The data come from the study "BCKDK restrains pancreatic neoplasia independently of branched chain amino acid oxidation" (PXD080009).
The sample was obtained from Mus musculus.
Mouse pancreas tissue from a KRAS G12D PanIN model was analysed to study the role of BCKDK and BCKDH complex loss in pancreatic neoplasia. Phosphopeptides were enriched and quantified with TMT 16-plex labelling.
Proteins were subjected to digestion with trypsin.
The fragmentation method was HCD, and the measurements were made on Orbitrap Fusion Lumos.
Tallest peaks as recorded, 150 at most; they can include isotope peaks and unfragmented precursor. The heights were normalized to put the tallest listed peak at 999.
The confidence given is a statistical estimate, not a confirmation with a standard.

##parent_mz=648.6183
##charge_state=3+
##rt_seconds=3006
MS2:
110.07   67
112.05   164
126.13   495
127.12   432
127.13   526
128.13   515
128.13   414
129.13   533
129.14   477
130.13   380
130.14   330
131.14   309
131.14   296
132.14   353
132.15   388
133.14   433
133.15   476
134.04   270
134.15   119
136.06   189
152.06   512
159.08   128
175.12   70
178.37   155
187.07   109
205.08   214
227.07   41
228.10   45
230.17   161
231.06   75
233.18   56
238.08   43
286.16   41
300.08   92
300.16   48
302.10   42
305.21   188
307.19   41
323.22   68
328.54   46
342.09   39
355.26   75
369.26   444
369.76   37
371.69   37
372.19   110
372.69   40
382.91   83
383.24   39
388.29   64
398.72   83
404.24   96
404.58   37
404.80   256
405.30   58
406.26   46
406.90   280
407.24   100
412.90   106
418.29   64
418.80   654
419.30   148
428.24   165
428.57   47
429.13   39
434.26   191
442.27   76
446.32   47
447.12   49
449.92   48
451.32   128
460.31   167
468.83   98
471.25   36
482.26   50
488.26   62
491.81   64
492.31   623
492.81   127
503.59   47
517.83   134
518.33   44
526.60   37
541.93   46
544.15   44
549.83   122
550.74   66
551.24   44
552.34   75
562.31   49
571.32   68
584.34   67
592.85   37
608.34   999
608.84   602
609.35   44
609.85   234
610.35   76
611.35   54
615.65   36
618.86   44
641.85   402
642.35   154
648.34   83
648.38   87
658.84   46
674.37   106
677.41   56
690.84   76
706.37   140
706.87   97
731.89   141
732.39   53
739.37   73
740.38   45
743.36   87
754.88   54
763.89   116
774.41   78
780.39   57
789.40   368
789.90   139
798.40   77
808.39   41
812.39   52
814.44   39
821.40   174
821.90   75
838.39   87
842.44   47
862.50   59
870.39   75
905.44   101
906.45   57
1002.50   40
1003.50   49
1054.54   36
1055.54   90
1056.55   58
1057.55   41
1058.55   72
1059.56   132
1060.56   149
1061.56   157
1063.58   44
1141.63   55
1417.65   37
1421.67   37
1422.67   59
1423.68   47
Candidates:
* (+304.21)-K(+304.21)VM(+15.99)DS(+79.97)DEDDAD (99%)
Formula: C63[13C]14H125N14[15N]4O35PS
Calculated mass: 1942.8364 Da
Bond coverage: 6 of 10
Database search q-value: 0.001
Protein match: Programmed cell death protein 5 (Pdcd5, P56812)
Residues: 115-125
Species: Mus musculus
Peptide ends: one end was not made by the enzyme
Order not shown by the fragments: S5-D6, E7-D9, A10-D11
Peak annotations: reporter 126.13, reporter 127.12, reporter 127.13, reporter 128.13, reporter 128.13, reporter 129.13, reporter 129.14, reporter 130.13, reporter 130.14, reporter 131.14, reporter 131.14, reporter 132.14, reporter 132.15, reporter 133.14, reporter 133.15, reporter 134.15, y2-18 187.07, y2 205.08, y3-18 302.10, tag ion 305.21, b1(2+) 369.26, b1(2+) 13C 369.76, b2(2+) 418.80, b2(2+) 13C 419.30, b3(2+) 492.31, b3(2+) 13C 492.81, b4(2+) 549.83, b5-98(2+) 584.34, b6-98(2+) 641.85, b6-98(2+) 13C 642.35, b6(2+) 690.84, b7-98(2+) 706.37, b7-98(2+) 13C 706.87, b8-98(2+) 763.89, b9-98(2+) 821.40, b9-98(2+) 13C 821.90, b9(2+) 870.39